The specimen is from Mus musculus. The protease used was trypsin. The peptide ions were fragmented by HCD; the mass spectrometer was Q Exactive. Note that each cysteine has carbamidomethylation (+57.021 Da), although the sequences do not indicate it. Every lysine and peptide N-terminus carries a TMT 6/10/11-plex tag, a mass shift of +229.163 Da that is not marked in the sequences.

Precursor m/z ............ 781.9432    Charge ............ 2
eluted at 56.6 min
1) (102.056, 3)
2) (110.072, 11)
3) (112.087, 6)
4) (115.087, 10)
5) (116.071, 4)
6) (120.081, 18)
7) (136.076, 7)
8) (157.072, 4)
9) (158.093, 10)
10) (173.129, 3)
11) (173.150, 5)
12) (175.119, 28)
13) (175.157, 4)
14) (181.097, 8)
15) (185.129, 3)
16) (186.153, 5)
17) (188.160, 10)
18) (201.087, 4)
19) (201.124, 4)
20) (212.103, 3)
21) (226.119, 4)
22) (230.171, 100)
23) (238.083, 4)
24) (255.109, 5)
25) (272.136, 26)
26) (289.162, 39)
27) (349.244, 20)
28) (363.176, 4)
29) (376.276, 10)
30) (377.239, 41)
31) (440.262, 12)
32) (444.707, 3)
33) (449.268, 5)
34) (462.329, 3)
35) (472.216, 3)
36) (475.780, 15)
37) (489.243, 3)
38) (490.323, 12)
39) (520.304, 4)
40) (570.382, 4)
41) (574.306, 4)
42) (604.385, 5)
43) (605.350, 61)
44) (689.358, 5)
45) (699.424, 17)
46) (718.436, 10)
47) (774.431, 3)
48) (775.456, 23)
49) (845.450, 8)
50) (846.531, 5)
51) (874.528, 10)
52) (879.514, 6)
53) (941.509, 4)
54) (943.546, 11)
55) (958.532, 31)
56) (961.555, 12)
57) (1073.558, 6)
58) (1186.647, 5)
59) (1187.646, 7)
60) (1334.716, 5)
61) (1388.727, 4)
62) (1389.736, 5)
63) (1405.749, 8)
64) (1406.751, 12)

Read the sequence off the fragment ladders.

The precursor appears at m/z 781.9432 with charge 2+; its neutral mass is 1561.872 Da.

The y series is read from the C-terminus and starts from water plus a proton (19.018):
y1 175.119: +156.101 = R
y2 289.162: +114.043 = N
y4 489.243: +200.081 = a gap (could be A + E, in either order)
y6 689.358: +200.115 = a gap (could be L/I + S, or T + V, in either order)
y? 845.450: +156.092 = a gap (could be R, or G + V, in either order)
y? 958.532: +113.082 = L/I
y? 1073.558: +115.026 = D
y? 1186.647: +113.089 = L/I
Step from the last y ion to MH+: 376.23 = F with the terminal +229.16

Reading the b ions from the N-terminus, with a proton (1.007) as the start:
b1 377.239: +376.232 = F with the terminal +229.16
b2 490.323: +113.084 = L/I
b3 605.350: +115.027 = D
b4 718.436: +113.086 = L/I
b5 775.456: +57.020 = G
b6 874.528: +99.072 = V
b7 961.555: +87.027 = S

Joining the ladders at b 961.555 and y 489.243: 113.09 = L/I

These steps get as far as FLDLGVSL<200.081>NR, leaving the gaps open. Read L as L or I.

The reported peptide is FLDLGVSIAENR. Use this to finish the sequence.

AE accounts for the 200.081 gap (calc. 200.080).
Total: 1561.867 Da calculated, 1561.872 Da from the precursor.

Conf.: very high
Assignments: 102.06: Imm-E, 112.09: Imm-R-NH3, 120.08: Imm-F, 158.09: y1-NH3, 173.13: internal-SI-CO, 175.12: y1, 185.13: internal-IA, 201.09: internal-AE, 201.12: internal-SI, 230.17: intact tag, 272.14: y2-NH3, 289.16: y2, 349.24: a1, 377.24: b1, 462.33: a2, 472.22: y4-NH3, 489.24: y4, 490.32: b2, 605.35: b3, 689.36: y6, 718.44: b4, 775.46: b5, 845.45: y8, 846.53: a6, 874.53: b6, 941.51: y9-NH3, 943.55: b7-H2O, 958.53: y9, 961.56: b7, 1073.56: y10, 1186.65: y11, 1187.65: y11 isotope